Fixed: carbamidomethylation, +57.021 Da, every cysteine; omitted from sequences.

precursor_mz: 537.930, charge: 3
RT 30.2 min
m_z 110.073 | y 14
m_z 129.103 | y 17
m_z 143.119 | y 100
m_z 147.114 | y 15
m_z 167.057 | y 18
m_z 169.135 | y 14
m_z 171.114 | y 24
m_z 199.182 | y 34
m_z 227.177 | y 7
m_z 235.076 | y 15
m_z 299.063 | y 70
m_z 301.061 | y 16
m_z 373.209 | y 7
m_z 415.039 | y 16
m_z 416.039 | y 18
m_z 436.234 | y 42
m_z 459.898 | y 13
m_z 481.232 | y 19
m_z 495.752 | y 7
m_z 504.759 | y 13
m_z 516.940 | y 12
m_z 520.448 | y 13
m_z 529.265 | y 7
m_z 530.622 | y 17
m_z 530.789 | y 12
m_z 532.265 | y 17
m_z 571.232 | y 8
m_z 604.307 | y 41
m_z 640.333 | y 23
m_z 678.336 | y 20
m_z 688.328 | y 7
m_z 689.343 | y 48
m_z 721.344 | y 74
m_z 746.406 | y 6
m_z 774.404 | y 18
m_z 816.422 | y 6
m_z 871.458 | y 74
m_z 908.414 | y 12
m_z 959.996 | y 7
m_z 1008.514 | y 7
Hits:
- GLSM(ox)AQHPGLSSGPEK - 90%
Modified residues: oxidation on M4 | Monoisotopic mass: 1610.7723 Da | Cleavages seen: 8 of 15 | From protein: rRNA methyltransferase 1, mitochondrial (MRM1, Q6IN84) | Organism: Homo sapiens | Stretches of unproven order: G1-L2, S3-M4, A5-Q6, G9-L10, S11-G13, P14-E15
Peaks accounted for:
mz,ion
147.11,y1
373.21,y3
774.40,y8
871.46,y9
436.23,y9++
1008.51,y10
604.31,y12++
721.34,y14++
481.23,y14+++
171.11,b2
504.76,b10++
129.10,y1-H2O
689.34,y14-CH4SO++
495.75,b10-H2O++
143.12,a2
532.27,prec-NH3+++
235.08,internal SM(ox)
110.07,immonium H

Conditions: The biological source of the sample is Homo sapiens. Method used for fragmentation: HCD.